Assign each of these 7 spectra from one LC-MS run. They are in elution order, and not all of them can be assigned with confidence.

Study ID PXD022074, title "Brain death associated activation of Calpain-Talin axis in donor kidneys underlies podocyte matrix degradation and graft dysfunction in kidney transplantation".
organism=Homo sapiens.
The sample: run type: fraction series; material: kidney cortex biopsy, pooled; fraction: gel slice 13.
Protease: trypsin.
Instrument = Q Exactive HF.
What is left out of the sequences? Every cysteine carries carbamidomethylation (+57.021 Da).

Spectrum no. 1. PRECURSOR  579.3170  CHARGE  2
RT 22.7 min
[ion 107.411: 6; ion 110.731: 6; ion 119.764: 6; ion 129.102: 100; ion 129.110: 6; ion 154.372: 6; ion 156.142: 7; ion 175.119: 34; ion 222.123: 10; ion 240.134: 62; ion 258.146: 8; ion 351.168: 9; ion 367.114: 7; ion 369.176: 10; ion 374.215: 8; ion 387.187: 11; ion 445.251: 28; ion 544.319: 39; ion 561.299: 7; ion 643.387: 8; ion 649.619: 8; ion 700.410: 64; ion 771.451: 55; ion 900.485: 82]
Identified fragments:
- y(1) +R, 175.119
- y(3) +QA, 374.215
- y(4) +A, 445.251
- y(5) +V, 544.319
- y(6) +V, 643.387
- y(7) +G, 700.410
- y(8) +A, 771.451
- y(9) +E, 900.485
- b(2) +EK, 258.146
- b(3) +E, 387.187
- b(2)-H2O, 240.134
- b(3)-H2O, 369.176
Peptide matches:
#1 EKEAGVVAQAR	0.99
Mods: none
Explained intensity: 70%
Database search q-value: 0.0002

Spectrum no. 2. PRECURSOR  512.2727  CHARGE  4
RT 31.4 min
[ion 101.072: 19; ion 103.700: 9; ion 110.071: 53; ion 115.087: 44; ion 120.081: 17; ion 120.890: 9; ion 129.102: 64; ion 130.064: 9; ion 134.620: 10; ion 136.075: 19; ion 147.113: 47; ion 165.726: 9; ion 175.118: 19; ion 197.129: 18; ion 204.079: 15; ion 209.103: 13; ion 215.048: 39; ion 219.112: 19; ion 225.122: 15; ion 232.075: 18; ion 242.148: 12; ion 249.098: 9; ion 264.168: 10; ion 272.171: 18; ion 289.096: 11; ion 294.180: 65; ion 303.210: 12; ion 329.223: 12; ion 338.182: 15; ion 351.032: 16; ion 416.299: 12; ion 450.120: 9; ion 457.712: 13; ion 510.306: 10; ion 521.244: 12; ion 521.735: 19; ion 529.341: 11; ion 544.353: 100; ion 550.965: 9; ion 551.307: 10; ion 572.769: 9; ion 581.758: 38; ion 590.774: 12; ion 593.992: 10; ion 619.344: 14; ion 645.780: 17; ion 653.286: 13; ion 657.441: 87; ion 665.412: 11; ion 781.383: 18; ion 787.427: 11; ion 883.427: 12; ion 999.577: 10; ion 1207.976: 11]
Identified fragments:
- y(1) +K, 147.113
- y(2) +R, 303.210
- y(3) +L, 416.299
- y(4) +Q, 544.353
- y(5) +I, 657.441
- y(5)(2+), 329.223
- y(8) +DQV, 999.577
- y(10)(2+) +HT, 619.344
- y(13)(2+) +AHQ, 787.427
- b(2) +AC, 232.075
- b(10)(2+), 581.758
- b(11)(2+) +Q, 645.780
- y(1)-H2O, 129.102
- y(4)-NH3(2+), 264.168
- a(2), 204.079
- internal AH, 209.103
- internal QL, 242.148
- internal CQ, 289.096
- imm Q, 101.072
- imm H, 110.071
Peptide matches:
#1 ACQLAHQHTDQVIQLRK	0.99
Mods: only the fixed ones
Explained intensity: 51%
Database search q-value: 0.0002

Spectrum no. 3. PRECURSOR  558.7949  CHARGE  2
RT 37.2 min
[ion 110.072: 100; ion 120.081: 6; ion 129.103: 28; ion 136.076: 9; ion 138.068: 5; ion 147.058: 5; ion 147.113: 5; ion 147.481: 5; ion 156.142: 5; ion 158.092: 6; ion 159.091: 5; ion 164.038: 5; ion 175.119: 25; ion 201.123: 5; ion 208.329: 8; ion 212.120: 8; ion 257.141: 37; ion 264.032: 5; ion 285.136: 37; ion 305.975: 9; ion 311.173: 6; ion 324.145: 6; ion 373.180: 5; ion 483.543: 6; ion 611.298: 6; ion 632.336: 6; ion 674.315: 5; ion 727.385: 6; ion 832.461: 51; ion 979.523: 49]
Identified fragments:
- y(1) +R, 175.119
- y(5), 632.336
- y(7) +SL, 832.461
- y(8) +F, 979.523
- b(2) +HF, 285.136
- b(6), 727.385
- y(1)-NH3, 158.092
- y(3)-NH3, 373.180
- a(2), 257.141
- internal SL, 201.123
- imm H, 110.072
- imm F, 120.081
Peptide matches:
#1 HFSLLESQR	0.99
Mods: none
Explained intensity: 72%
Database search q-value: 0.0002

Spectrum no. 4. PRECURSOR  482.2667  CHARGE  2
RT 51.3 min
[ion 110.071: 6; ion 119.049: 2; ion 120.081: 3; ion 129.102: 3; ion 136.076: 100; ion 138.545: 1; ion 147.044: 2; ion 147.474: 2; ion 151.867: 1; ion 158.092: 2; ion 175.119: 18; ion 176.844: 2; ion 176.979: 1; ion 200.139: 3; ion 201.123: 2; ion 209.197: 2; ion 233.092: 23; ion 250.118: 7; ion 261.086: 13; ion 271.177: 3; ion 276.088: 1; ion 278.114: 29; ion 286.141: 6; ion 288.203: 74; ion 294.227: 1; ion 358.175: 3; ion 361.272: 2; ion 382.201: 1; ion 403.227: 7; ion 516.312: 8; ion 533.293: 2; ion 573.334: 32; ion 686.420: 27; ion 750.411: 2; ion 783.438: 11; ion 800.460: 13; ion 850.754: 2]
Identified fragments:
- y(1) +R, 175.119
- y(2) +L, 288.203
- y(3) +D, 403.227
- y(4) +L, 516.312
- y(5) +G, 573.334
- y(6) +L, 686.420
- y(7) +N, 800.460
- b(2) +YN, 278.114
- y(1)-NH3, 158.092
- y(2)-NH3, 271.177
- y(7)-NH3, 783.438
- b(2)-NH3, 261.086
- a(2), 250.118
- internal GLD, 286.141
- imm Y, 136.076
Peptide matches:
#1 YNLGLDLR	0.99
Mods: none
Explained intensity: 84%
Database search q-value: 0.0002

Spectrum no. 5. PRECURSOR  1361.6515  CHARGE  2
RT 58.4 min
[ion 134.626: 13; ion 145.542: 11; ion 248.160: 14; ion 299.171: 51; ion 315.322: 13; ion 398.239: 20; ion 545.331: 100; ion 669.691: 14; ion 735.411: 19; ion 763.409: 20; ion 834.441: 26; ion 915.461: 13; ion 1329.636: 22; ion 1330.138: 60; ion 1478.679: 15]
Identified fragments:
- y(2) +TK, 248.160
- y(5) +PSI, 545.331
- b(3) +GLQ, 299.171
- b(4) +V, 398.239
- b(7) +VEH, 763.409
- b(8) +A, 834.441
- a(7), 735.411
Peptide matches:
#1 GLQVVEHACSVTSLM(+15.99)MGETMPSITK	0.35
#2 GLQVVEHACSVTSLMM(+15.99)GETMPSITK	0.30
#3 GLQVVEHACSVTSLMMGETM(+15.99)PSITK	0.25

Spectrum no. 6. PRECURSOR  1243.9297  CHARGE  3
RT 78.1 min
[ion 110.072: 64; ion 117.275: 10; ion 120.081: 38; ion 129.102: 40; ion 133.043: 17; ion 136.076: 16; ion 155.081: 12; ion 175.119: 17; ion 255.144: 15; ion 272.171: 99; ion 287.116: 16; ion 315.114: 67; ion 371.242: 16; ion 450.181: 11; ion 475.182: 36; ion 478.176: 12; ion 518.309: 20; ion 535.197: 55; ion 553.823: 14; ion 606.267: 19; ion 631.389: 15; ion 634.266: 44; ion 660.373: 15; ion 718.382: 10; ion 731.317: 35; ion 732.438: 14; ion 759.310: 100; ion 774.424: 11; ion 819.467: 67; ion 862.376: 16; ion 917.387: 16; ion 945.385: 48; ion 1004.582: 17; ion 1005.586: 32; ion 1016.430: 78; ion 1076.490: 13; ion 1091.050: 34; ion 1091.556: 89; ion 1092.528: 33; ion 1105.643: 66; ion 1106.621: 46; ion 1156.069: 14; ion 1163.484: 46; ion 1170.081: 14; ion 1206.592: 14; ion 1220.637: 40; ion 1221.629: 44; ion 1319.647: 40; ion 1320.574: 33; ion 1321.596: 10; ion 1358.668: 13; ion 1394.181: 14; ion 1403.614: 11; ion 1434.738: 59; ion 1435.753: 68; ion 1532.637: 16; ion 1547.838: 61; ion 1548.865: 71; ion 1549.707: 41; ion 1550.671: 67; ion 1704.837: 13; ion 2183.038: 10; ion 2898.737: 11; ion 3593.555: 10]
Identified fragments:
- y(1) +R, 175.119
- y(2) +P, 272.171
- y(3) +V, 371.242
- y(4) +F, 518.309
- y(5) +L, 631.389
- y(6) +T, 732.438
- y(7) +S, 819.467
- y(9) +GK, 1004.582
- y(10) +T, 1105.643
- y(12)(2+) +VD, 660.373
- y(13) +D, 1434.738
- y(14) +I, 1547.838
- y(14)(2+), 774.424
- y(20)(2+), 1091.050
- b(4), 475.182
- b(6) +FH, 759.310
- b(7) +W, 945.385
- b(8) +A, 1016.430
- b(9) +F, 1163.484
- y(2)-NH3, 255.144
- b(12)-NH3, 1403.614
- b(13)-NH3, 1532.637
- a(6), 731.317
- a(7), 917.387
- internal PG, 155.081
- internal PGC, 315.114
- internal PGCY, 478.176
- internal PGCYG, 535.197
- internal PGCYGV, 634.266
- imm H, 110.072
- imm F, 120.081
- imm C(cam), 133.043
- imm Y, 136.076
- y(13)+i, 1435.753
Peptide matches:
#1 (-17.03)-QESFFHWAFGVTEPGCYGVIDVDTGKSTLFVPR	0.99
Mods: cyclisation to pyroglutamate on the N-terminus
Explained intensity: 62%
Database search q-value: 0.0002

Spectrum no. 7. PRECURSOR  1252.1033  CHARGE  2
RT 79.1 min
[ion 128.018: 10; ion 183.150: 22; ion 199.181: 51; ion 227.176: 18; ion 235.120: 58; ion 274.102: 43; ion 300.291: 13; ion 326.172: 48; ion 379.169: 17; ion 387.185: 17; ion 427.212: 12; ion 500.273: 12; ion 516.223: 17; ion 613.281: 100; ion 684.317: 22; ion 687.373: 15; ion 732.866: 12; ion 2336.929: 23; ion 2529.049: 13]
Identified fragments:
- y(3) +QMT, 379.169
- y(4) +H, 516.223
- y(5) +P, 613.281
- y(6) +A, 684.317
- b(2) +LI, 227.176
- b(5) +GDT, 500.273
- a(2), 199.181
- internal PH, 235.120
- internal GDT, 274.102
- internal PID, 326.172
- internal PIDTFL, 687.373
Peptide matches:
#1 LIGDTPIDTFLMEMLEAPHQMT	0.90
Mods: none
Explained intensity: 77%
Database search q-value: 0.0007